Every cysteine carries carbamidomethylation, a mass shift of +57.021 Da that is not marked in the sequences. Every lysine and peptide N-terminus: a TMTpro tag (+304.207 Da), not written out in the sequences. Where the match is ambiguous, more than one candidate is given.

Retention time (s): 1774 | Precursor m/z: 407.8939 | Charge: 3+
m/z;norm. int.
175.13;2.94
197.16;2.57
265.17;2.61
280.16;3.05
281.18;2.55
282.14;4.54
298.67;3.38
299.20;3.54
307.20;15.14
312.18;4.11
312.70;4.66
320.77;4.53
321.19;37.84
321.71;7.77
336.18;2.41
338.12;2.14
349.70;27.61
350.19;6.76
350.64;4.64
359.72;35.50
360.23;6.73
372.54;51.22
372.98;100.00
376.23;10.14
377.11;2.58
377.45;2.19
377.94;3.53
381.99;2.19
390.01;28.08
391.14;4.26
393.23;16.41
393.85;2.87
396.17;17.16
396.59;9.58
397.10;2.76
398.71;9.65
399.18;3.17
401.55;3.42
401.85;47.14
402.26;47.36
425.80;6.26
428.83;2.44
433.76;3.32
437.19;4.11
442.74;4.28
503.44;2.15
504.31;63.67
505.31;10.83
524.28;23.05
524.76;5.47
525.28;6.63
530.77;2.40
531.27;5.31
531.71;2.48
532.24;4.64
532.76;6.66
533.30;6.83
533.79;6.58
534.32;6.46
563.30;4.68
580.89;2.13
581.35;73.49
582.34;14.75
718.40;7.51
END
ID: AQHGSVYR (99%)
Mods: only the fixed ones
Formula: C47[13C]7H85N15[15N]2O15
Monoisotopic mass: 1220.6587 Da
Precursor error: +1.0 ppm
Share of listed intensity explained: 47%
From protein: Altered inheritance of mitochondria protein 6 (KY5_0770c, A0A291Q2Q2)
Residues: 107-114
Neutral mass: 1220.660 Da
Order taken from the database: none
Annotated peaks: y5 581.35; b2 504.31; precursor-H2O^3 402.26; b3^2 or y2-NH3 321.19; y6^2 359.72; b4^2 349.70; y4 or b7^2 524.28; b5^2 393.23; y5 M+1 582.34; b2 M+1 505.31; b1 376.23; y6 718.40; b6^2 442.74; y3 437.19; y1 175.13; b1 M+1 377.11; y2 338.12

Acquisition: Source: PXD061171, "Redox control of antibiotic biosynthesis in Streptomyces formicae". Organism(s): Streptomyces formicae. Sample conditions: material: whole-cell biomass; medium: SFM agar; time: 5 days growth. The proteins were cleaved with trypsin. Recorded with CID fragmentation (instrument: Orbitrap Eclipse). Expect fragment mass errors of up to 0.5 m/z.